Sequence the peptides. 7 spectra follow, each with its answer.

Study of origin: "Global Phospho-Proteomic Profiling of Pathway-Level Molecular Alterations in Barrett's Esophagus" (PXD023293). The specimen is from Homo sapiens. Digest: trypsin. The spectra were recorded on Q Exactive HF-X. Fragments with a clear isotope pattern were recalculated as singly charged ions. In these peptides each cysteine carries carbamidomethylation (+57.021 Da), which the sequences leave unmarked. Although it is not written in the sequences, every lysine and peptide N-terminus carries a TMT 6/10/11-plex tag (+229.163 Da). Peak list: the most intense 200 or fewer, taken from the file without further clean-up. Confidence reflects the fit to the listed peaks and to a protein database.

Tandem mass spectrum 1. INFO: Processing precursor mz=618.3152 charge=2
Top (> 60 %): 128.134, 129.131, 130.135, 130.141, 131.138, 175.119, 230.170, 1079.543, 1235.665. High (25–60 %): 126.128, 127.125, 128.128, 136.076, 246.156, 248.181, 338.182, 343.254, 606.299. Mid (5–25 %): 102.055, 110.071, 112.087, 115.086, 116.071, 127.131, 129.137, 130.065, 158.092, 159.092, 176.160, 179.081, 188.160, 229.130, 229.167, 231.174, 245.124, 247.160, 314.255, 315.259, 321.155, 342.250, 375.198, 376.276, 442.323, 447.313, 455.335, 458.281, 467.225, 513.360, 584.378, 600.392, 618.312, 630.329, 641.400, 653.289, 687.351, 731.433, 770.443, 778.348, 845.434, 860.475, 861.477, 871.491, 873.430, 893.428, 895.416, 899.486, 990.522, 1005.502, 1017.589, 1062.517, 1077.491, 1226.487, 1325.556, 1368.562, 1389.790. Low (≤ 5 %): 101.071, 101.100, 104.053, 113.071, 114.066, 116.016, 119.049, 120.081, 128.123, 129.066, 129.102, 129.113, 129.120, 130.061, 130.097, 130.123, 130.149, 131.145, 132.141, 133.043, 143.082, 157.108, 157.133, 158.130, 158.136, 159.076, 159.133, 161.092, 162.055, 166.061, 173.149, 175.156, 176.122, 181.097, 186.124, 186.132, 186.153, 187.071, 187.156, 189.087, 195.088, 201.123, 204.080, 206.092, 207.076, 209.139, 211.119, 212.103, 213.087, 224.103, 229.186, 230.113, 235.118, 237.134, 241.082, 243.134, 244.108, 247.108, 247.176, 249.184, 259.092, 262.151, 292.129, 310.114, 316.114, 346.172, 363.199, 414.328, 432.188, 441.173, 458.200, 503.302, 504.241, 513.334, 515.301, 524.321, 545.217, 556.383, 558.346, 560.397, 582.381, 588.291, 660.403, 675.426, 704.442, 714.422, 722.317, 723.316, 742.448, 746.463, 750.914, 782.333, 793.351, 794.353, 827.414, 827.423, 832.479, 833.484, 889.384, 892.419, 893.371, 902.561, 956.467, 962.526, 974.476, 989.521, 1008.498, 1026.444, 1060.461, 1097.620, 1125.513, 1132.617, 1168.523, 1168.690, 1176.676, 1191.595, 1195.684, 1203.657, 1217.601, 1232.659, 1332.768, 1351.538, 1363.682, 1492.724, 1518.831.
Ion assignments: imm(R-NH3) at 112.09, reporter ion at 126.13, reporter ion at 127.13, reporter ion at 127.13, reporter ion at 128.12, reporter ion at 128.13, reporter ion at 128.13, imm(R) at 129.11, reporter ion at 129.13, reporter ion at 129.14, reporter ion at 130.14, reporter ion at 130.14, reporter ion at 130.15, reporter ion at 131.14, reporter ion at 131.15, reporter ion isotope at 132.14, y1-H2O at 157.11, y1-NH3 at 158.09, imm(W) at 159.09, y1 at 175.12, y1 isotope at 176.12, intact tag at 230.17, intact tag isotope at 231.17, y2-NH3 at 245.12, y2 at 262.15, a1 at 315.26, b1 at 343.25, y3-NH3 at 346.17, y3 at 363.20, internal GWTS at 432.19, b2 at 458.28, b3 at 515.30, y5-H2O at 588.29, y5 at 606.30, precursor²⁺ at 618.31, b4 at 630.33, b5 at 687.35, y7 at 778.35, a6 at 845.43, b6 at 873.43, y8 at 893.37, b7-H2O at 956.47, b7 at 974.48
Rank 1: LDGDGWTSR (secure)
Modifications: only the fixed ones
Mass error: +1.1 ppm
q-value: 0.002
Measured neutral mass: 1234.616 Da
Termini: one end was not made by the enzyme
Order taken from the database: none

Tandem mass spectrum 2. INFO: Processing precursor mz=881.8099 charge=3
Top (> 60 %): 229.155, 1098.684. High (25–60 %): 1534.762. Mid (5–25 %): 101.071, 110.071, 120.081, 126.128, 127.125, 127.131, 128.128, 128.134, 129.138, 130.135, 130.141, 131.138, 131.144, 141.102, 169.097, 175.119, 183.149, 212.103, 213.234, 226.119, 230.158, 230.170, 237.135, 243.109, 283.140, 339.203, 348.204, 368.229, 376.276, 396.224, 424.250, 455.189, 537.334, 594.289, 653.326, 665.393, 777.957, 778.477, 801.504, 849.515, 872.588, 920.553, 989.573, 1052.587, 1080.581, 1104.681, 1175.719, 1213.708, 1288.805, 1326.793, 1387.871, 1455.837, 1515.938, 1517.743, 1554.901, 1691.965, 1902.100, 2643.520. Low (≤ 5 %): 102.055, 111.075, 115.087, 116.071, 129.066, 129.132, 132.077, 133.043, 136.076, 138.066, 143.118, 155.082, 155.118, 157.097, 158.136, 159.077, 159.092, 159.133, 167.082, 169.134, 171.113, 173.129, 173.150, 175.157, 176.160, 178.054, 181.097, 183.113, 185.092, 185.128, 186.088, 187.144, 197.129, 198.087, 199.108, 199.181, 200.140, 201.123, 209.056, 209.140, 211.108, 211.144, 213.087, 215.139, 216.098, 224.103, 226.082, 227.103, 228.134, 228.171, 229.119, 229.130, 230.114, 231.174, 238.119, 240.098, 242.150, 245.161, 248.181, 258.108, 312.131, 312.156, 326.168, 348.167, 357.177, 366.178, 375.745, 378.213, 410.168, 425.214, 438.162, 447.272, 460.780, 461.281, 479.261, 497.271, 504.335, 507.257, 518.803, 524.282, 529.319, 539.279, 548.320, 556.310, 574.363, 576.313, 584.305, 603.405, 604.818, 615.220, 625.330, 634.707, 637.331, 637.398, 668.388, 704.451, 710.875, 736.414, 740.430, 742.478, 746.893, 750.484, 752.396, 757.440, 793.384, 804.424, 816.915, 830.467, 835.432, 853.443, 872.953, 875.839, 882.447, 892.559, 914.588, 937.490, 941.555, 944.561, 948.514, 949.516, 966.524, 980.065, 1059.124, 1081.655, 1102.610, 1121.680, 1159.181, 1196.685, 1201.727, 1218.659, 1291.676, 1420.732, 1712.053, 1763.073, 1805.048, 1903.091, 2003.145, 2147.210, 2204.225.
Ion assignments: imm(Q) at 101.07, imm(H) at 110.07, imm(H) isotope at 111.08, reporter ion at 126.13, reporter ion at 127.13, reporter ion at 127.13, reporter ion at 128.13, reporter ion at 128.13, reporter ion at 129.13, reporter ion at 129.14, reporter ion at 130.14, reporter ion at 130.14, reporter ion at 131.14, reporter ion at 131.14, imm(C(cam)) at 133.04, y2-H2O at 211.14, y2 at 229.16, y2 isotope at 230.16, intact tag at 230.17, intact tag isotope at 231.17, internal PLQ at 339.20, internal PLQG at 396.22, b2 at 424.25, internal PNQD at 455.19, b7²⁺ at 460.78, b7²⁺ isotope at 461.28, internal PLQGT at 497.27, b3 at 537.33, b10-H2O²⁺ at 637.33, a4 at 637.40, b4 at 665.39, a5 at 750.48, b5 at 778.48, b6 at 849.52, b14²⁺ at 872.95, a7 at 892.56, b7 at 920.55, a8 at 1052.59, b8 at 1080.58, b10 at 1291.68, b12-NH3 at 1517.74, b12 at 1534.76
Rank 1: GHLQIAACPNQDPLQGTTGLIPL (probable)
Modifications: only the fixed ones
Mass error: +1.0 ppm
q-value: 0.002
Measured neutral mass: 2642.408 Da
Termini: one end was not made by the enzyme
Order taken from the database: G1-H2, P9-N10, Q11-D12, P13-L14, Q15-I21, P22-L23

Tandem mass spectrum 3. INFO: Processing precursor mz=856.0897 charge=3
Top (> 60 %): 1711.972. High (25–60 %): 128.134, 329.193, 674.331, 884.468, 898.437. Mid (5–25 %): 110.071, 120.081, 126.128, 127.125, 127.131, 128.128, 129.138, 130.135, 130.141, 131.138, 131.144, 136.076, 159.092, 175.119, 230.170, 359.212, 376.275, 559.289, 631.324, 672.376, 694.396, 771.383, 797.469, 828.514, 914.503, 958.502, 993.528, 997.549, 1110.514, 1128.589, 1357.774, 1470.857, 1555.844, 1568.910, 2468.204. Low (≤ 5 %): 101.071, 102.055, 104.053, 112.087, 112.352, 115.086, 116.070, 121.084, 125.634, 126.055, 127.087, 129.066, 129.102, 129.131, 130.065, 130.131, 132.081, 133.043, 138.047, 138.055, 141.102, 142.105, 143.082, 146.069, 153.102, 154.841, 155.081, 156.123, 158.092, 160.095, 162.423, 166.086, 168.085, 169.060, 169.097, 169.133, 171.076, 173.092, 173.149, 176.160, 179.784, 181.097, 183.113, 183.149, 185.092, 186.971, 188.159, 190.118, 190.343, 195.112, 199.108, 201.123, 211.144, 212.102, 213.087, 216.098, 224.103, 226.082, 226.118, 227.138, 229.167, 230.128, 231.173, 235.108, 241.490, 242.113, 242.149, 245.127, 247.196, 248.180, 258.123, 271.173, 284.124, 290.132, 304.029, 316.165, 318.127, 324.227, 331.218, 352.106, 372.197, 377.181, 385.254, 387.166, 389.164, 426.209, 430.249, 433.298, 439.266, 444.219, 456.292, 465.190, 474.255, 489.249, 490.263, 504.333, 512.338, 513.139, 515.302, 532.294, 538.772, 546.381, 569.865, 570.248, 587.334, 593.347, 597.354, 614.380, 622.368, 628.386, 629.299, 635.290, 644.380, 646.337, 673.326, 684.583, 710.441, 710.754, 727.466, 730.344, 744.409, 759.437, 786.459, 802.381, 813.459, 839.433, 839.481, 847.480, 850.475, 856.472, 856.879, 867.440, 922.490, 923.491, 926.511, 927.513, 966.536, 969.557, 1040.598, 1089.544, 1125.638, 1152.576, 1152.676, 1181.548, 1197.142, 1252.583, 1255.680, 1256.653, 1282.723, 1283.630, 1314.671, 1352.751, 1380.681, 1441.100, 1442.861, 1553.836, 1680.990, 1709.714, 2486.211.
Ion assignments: imm(Q) at 101.07, imm(M) at 104.05, imm(R-NH3) at 112.09, reporter ion at 126.13, reporter ion at 127.13, reporter ion at 127.13, reporter ion at 128.13, reporter ion at 128.13, reporter ion at 129.13, reporter ion at 129.14, reporter ion at 130.13, reporter ion at 130.14, reporter ion at 130.14, reporter ion at 131.14, reporter ion at 131.14, y1-NH3 at 158.09, imm(W) at 159.09, imm(W) isotope at 160.10, y1 at 175.12, intact tag at 230.17, intact tag isotope at 231.17, internal APD at 284.12, internal PLL at 324.23, y3 at 329.19, internal MWA at 389.16, y4-H2O at 426.21, y4 at 444.22, a3 at 532.29, internal PATGQN(+0.98) at 570.25, y6 at 629.30, a4 at 646.34, b4 at 674.33, y7 at 730.34, b5 at 771.38, a6 at 856.47, b6-NH3 at 867.44, b6 at 884.47, y9 at 898.44, a7 at 969.56, b7 at 997.55, y11 at 1110.51, b8 at 1128.59, y12 at 1181.55, y13 at 1252.58, precursor²⁺ at 1283.63, b9 at 1314.67
Rank 1: DSQNPLLMWAAPDPATGQN(+0.98)GPR (secure)
Modifications: deamidation on N19
Mass error: -0.5 ppm
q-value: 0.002
Measured neutral mass: 2565.247 Da
Order taken from the database: D1-N4, P12-D13, P14-A15, G17-Q18, G20-P21

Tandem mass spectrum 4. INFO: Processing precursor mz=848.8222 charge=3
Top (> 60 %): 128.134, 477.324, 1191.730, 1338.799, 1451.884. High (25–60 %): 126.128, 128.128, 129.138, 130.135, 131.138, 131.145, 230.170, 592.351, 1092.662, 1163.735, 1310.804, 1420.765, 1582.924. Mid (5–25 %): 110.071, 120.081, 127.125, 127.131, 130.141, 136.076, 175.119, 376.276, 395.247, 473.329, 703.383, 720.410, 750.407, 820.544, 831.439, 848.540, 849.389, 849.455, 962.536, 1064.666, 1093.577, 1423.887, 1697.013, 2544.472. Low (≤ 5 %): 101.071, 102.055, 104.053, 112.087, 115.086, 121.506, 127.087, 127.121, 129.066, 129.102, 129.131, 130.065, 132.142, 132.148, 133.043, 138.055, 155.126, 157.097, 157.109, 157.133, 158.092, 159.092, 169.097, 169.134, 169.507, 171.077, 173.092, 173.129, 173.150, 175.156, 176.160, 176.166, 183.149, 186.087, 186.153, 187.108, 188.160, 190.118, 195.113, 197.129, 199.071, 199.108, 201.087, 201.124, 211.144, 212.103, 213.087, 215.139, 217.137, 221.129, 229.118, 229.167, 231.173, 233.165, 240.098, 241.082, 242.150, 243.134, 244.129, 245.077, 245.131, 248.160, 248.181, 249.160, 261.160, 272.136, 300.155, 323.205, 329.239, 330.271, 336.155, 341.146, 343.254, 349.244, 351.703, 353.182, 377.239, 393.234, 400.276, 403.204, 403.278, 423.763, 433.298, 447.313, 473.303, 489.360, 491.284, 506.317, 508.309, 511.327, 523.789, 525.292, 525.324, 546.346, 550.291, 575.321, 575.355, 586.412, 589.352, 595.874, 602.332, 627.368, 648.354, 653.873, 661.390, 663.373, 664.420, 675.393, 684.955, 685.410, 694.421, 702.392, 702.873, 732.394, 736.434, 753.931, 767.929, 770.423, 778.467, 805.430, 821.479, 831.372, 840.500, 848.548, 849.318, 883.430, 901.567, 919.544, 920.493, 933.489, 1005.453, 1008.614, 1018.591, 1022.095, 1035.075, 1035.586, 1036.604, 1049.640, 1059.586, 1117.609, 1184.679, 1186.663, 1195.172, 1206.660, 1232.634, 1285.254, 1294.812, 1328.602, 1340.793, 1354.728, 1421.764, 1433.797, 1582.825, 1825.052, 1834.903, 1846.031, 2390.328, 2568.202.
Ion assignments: imm(Q) at 101.07, imm(E) at 102.06, imm(M) at 104.05, imm(F) at 120.08, reporter ion at 126.13, reporter ion at 127.12, reporter ion at 127.13, reporter ion at 127.13, reporter ion at 128.13, reporter ion at 128.13, reporter ion at 129.13, reporter ion at 129.14, reporter ion at 130.14, reporter ion at 130.14, reporter ion at 131.14, reporter ion at 131.15, reporter ion isotope at 132.14, reporter ion isotope at 132.15, internal IE-CO at 215.14, internal LM-CO at 217.14, intact tag at 230.17, intact tag isotope at 231.17, internal FL-CO at 233.17, internal IE at 243.13, internal LM at 245.13, internal FL at 261.16, a1 at 349.24, y4-H2O²⁺ at 351.70, y1 at 376.28, b1 at 377.24, b4²⁺ at 473.30, y2 at 477.32, b2 at 491.28, y3-NH3 at 575.32, y3 at 592.35, b7-NH3²⁺ at 661.39, y4-NH3 at 703.38, y4 at 720.41, a3 at 820.54, y5-H2O at 831.44, y6 at 962.54, y13-H2O²⁺ at 1018.59, a5 at 1064.67, b5 at 1092.66, y7 at 1093.58, a6 at 1163.74, b6 at 1191.73, y8 at 1206.66, a7 at 1310.80, b7 at 1338.80, a8 at 1423.89, b8 at 1451.88, b9 at 1582.92, b11 at 1825.05
Rank 1: FNKPFVFLMIEQN(+0.98)TK (secure)
Modifications: deamidation on N13
Mass error: +0.7 ppm
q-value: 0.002
Measured neutral mass: 2543.445 Da
Order taken from the database: K3-P4, I10-E11

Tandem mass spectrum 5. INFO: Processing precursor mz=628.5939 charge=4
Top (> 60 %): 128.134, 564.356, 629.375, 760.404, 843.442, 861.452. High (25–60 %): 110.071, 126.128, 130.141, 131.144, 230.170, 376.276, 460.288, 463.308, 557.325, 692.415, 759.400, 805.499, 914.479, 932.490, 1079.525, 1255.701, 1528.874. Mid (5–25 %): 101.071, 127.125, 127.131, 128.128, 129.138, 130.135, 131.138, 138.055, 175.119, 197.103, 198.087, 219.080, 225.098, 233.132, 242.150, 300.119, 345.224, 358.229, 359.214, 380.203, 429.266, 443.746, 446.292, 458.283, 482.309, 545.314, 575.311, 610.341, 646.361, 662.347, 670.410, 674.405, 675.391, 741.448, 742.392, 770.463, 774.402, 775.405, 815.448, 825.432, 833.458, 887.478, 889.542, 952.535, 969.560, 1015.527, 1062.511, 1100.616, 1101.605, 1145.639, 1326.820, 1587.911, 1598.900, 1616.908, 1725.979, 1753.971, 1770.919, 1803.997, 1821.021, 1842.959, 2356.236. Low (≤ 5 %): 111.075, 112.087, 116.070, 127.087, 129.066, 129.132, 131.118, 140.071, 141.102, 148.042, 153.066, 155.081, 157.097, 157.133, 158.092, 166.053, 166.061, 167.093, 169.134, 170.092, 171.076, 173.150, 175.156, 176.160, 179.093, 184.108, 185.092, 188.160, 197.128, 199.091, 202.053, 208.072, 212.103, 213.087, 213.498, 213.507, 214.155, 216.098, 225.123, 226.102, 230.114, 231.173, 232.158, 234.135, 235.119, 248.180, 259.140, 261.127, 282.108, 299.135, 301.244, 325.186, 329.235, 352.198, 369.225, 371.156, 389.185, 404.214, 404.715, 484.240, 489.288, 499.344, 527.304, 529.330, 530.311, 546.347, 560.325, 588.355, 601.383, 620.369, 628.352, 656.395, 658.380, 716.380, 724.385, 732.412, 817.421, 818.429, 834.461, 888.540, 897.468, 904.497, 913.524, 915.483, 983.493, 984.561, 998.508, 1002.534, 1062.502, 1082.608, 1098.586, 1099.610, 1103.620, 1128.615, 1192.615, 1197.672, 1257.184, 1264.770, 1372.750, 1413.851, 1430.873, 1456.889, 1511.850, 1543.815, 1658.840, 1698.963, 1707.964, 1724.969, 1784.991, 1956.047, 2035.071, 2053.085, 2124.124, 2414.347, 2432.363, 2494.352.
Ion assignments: imm(Q) at 101.07, imm(H) at 110.07, imm(H) isotope at 111.08, imm(R-NH3) at 112.09, reporter ion at 126.13, reporter ion at 127.13, reporter ion at 127.13, reporter ion at 128.13, reporter ion at 128.13, reporter ion at 129.13, reporter ion at 129.14, reporter ion at 130.14, reporter ion at 130.14, reporter ion at 131.14, reporter ion at 131.14, y1-NH3 at 158.09, y1 at 175.12, intact tag at 230.17, intact tag isotope at 231.17, y2-NH3 at 259.14, internal PSD-H2O at 282.11, internal PSD at 300.12, b2 at 358.23, internal PSDA at 371.16, y7²⁺ at 380.20, b3 at 429.27, y4 at 460.29, internal PSDAL at 484.24, a4 at 529.33, b4 at 557.33, internal DKS at 560.33, y5 at 575.31, b15³⁺ at 646.36, y6 at 662.35, b5 at 670.41, b6 at 741.45, y19³⁺ at 742.39, y7 at 759.40, b8-NH3 at 952.54, b8 at 969.56, y9 at 983.49, b9 at 1326.82, b10 at 1413.85, b11-NH3 at 1511.85, b11 at 1528.87, y14 at 1770.92
Rank 1: GAAQLALDKSDSHPSDALTR (secure)
Modifications: only the fixed ones
Mass error: -1.2 ppm
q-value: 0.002
Measured neutral mass: 2510.346 Da
Termini: one end was not made by the enzyme
Order taken from the database: L7-D8, S12-H13, A17-T19

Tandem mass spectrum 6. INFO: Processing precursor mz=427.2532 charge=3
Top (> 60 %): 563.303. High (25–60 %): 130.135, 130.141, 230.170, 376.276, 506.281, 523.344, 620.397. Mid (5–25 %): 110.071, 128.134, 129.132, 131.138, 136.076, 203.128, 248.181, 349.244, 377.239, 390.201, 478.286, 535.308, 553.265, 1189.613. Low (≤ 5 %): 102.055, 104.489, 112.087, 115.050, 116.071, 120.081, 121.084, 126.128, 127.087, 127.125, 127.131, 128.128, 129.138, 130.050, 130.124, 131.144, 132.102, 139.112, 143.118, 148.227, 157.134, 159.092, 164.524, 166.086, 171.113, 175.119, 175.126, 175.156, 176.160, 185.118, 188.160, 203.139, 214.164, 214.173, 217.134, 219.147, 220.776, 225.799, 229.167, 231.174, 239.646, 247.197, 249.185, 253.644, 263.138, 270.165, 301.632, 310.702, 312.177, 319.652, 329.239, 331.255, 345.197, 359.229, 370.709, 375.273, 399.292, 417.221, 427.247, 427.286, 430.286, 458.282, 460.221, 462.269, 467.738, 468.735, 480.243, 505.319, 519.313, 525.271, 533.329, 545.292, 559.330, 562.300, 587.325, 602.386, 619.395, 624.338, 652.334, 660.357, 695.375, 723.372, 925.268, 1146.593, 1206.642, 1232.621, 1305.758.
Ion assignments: imm(E) at 102.06, imm(F) at 120.08, imm(F) isotope at 121.08, reporter ion at 126.13, reporter ion at 127.13, reporter ion at 127.13, reporter ion at 128.13, reporter ion at 128.13, reporter ion at 129.13, reporter ion at 129.14, reporter ion at 130.14, reporter ion at 130.14, reporter ion at 131.14, reporter ion at 131.14, intact tag at 230.17, intact tag isotope at 231.17, y3²⁺ at 310.70, a1 at 349.24, y4²⁺ at 359.23, y1 at 376.28, b1 at 377.24, a2 at 478.29, b2 at 506.28, y2 at 523.34, a3 at 535.31, b3-H2O at 545.29, b3 at 563.30, y3-H2O at 602.39, y3 at 620.40, b4 at 660.36
Rank 1: FEGPPFK (secure)
Modifications: only the fixed ones
Mass error: -0.0 ppm
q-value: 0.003
Measured neutral mass: 1278.738 Da
Termini: one end was not made by the enzyme
Order taken from the database: none

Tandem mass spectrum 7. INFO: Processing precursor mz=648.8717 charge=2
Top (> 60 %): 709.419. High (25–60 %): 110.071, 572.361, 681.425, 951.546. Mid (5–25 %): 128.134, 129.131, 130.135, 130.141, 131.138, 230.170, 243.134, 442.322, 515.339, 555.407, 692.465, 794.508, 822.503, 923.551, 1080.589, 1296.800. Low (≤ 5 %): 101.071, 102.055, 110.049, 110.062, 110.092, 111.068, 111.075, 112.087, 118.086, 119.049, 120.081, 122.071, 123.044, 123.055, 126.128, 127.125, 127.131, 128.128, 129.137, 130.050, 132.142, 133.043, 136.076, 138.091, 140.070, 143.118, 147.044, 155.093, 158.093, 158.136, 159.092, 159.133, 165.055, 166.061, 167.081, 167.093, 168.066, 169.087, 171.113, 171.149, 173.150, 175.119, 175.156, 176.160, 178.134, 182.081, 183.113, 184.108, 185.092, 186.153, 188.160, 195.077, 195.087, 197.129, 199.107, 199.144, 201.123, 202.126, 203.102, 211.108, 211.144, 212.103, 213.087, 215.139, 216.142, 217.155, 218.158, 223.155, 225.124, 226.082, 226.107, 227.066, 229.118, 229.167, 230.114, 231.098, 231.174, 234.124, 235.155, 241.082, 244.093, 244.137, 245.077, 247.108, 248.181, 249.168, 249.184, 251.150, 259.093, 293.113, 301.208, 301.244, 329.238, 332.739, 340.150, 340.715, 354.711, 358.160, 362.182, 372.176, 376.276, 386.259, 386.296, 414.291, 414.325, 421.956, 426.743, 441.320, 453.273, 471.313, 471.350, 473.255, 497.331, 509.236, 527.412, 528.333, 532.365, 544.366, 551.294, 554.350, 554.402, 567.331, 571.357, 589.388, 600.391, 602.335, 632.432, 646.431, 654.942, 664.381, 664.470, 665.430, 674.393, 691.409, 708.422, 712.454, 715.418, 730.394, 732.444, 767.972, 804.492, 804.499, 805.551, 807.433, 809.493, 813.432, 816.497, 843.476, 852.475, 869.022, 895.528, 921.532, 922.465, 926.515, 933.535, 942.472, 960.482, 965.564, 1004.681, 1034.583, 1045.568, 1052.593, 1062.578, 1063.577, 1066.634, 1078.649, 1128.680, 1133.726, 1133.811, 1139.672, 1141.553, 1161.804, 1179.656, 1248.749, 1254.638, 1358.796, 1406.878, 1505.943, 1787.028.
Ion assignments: imm(E) at 102.06, imm(H) at 110.07, imm(H) isotope at 111.08, y1 at 118.09, reporter ion at 126.13, reporter ion at 127.13, reporter ion at 127.13, reporter ion at 128.13, reporter ion at 128.13, reporter ion at 129.13, reporter ion at 129.14, reporter ion at 130.14, reporter ion at 130.14, reporter ion at 131.14, reporter ion isotope at 132.14, internal GH-CO at 167.09, internal GH at 195.09, internal LT-H2O at 197.13, y2-H2O at 199.14, internal EV-CO at 201.12, internal EV-CO isotope at 202.13, internal EV-H2O at 211.11, internal LT at 215.14, internal LT isotope at 216.14, y2 at 217.16, y2 isotope at 218.16, internal HL-CO at 223.16, internal LE-H2O at 225.12, internal EV at 229.12, intact tag at 230.17, internal EE-CO at 231.10, intact tag isotope at 231.17, internal EE-H2O at 241.08, internal LE at 243.13, internal LE isotope at 244.14, internal HL at 251.15, internal EE at 259.09, b1 at 301.21, internal EEV-H2O at 340.15, internal EEV at 358.16, internal LEE at 372.18, a2 at 386.30, b2 at 414.29, b3-H2O at 497.33, internal HLEE at 509.24, b3 at 515.34, a4 at 544.37, b4-H2O at 554.35, b4 at 572.36, a5 at 681.43, b5-H2O at 691.41, b5 at 709.42, a6 at 794.51, b6-H2O at 804.49, b6 at 822.50, a7 at 923.55, b7-H2O at 933.54, b7 at 951.55, a8 at 1052.59, b8-H2O at 1062.58, b8-H2O isotope at 1063.58, b8 at 1080.59, b9 at 1179.66
Rank 1: ALTGHLEEVV (secure)
Modifications: only the fixed ones
Mass error: +0.0 ppm
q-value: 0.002
Measured neutral mass: 1295.729 Da
Termini: one end was not made by the enzyme
Order taken from the database: none